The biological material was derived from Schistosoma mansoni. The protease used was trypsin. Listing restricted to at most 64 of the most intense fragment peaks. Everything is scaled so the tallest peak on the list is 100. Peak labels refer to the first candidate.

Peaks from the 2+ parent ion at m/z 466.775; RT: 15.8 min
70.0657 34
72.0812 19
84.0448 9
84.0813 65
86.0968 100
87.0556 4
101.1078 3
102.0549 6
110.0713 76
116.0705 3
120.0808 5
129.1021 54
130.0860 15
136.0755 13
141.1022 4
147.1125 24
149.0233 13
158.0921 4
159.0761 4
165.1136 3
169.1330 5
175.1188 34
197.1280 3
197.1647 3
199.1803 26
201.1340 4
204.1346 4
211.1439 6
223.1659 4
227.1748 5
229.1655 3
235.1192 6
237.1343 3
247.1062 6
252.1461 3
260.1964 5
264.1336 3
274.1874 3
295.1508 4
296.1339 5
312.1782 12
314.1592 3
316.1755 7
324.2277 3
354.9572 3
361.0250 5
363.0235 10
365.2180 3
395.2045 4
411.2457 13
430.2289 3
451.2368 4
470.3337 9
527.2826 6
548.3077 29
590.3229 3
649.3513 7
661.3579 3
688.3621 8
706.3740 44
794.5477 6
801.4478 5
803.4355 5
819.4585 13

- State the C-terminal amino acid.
  R = arginine.

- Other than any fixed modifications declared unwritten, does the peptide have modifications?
  No, none.

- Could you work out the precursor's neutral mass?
  With 1.00728 as the proton mass, (m/z − 1.00728) × 2 = 931.535 Da.

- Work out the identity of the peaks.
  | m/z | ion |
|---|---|
| 175.12 | y1 +R |
| 312.18 | y2 +H |
| 411.25 | y3 +V |
| 548.31 | y4 +H |
| 649.35 | y5 +T |
| 706.37 | y6 +G |
| 819.46 | y7 +L |
| 227.17 | b2 +LL |
| 158.09 | y1-NH3 |
| 295.15 | y2-NH3 |
| 316.18 | y5-H2O(2+) |
| 688.36 | y6-H2O |
| 801.45 | y7-H2O |
| 199.18 | a2 |
| 159.08 | GT internal |
| 237.13 | HV internal |
| 296.13 | GTH internal |
| 395.20 | GTHV internal |
| 72.08 | V immonium |
| 86.10 | L/I immonium |
| 110.07 | H immonium |

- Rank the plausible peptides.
  LLGTHVHR, 0.99

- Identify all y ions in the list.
  y1, y2, y3, y4, y5, y6 and y7.